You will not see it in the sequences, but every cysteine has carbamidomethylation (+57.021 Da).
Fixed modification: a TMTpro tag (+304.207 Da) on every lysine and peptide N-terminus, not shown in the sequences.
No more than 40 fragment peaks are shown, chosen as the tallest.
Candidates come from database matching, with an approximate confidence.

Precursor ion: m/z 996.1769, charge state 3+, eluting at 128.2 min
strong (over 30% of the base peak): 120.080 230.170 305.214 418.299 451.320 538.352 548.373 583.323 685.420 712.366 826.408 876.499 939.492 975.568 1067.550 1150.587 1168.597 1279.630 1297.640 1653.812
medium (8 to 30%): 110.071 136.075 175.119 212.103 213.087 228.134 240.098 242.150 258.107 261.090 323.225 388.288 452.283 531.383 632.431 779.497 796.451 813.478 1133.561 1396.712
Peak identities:
- y1, 451.320
- b5, 939.492
- b4, 826.408
- y2, 538.352
- b6, 1067.550
- imm(F), 120.080
- y3, 685.420
- tag ion, 305.214
- b8, 1297.640
- b7-H2O, 1150.587
- b11, 1653.812
- b8-H2O, 1279.630
- b3, 712.366
- b7, 1168.597
- b2, 583.323
- internal-QE, 258.107
- y4, 813.478
- b9, 1396.712
- b1, 452.283
- y4-NH3, 796.451
- internal-QE-H2O, 240.098
- internal-ME, 261.090
- internal-NL, 228.134
- internal-LQ, 242.150
Match: FMENLQTEVQEMEFLQFSK
P(correct): 0.99
Formula: C122[13C]14H210N26[15N]4O40S2
Share of listed intensity explained: 69%
Bonds covered: 14 of 18
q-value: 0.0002
From protein: Calcium uptake protein 2, mitochondrial (Micu2, Q8CD10)
Residues: 252-270
Species: Mus musculus

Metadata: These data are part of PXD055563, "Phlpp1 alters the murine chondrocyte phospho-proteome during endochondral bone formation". The biological source of the sample is Mus musculus. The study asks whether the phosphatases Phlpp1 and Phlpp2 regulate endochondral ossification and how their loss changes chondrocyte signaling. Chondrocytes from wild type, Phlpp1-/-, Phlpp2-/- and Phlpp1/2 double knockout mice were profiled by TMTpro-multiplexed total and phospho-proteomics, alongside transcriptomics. Experimental condition: material: chondrocytes; extract: total protein (unenriched); fraction: 07. Proteins were proteolysed with trypsin. Instrument of acquisition: Orbitrap Fusion Lumos.